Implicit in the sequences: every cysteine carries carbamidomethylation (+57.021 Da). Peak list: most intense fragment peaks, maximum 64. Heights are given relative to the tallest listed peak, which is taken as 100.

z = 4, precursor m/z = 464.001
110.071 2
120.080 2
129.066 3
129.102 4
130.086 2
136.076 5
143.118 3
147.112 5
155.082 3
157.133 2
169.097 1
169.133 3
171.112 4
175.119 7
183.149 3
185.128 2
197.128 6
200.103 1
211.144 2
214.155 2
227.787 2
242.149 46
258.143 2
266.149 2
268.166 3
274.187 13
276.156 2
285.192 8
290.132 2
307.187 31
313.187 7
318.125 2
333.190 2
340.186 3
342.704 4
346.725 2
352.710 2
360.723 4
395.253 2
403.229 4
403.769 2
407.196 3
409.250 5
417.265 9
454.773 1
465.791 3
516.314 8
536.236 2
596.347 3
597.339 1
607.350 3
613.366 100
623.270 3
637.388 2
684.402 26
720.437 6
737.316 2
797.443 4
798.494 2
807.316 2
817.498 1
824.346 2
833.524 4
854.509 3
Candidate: LKDHLLIPVSNSEMEK [0.90]
Molecular formula: C81H137N21O26S
Intensity explained: 16%
Protein's organism: Mus musculus
Observed mass: 1851.975 Da
Interpreted peaks:
147.112  y1
276.156  y2
407.196  y3
536.236  y4
623.270  y5
737.316  y6
824.346  y7
607.350  b5
720.437  b6
360.723  b6++
833.524  b7
417.265  b7++
465.791  b8++
129.102  y1-H2O
130.086  y1-NH3
258.143  y2-H2O
807.316  y7-NH3
340.186  b3-NH3
110.071  imm. H
Apparently also in the isolation window: AGLAPLEVR [z=2] - b2 129.066, y1 175.119, b3 242.149, y2 274.187, b4 313.187, y3 403.229, y4 516.314, y5 613.366, y6 684.402, y8 854.509

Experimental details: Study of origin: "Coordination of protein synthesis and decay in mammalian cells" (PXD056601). Species of origin: Mus musculus. Protein digestion was performed with trypsin. Mass spectrometer Orbitrap Exploris 480, fragmentation HCD.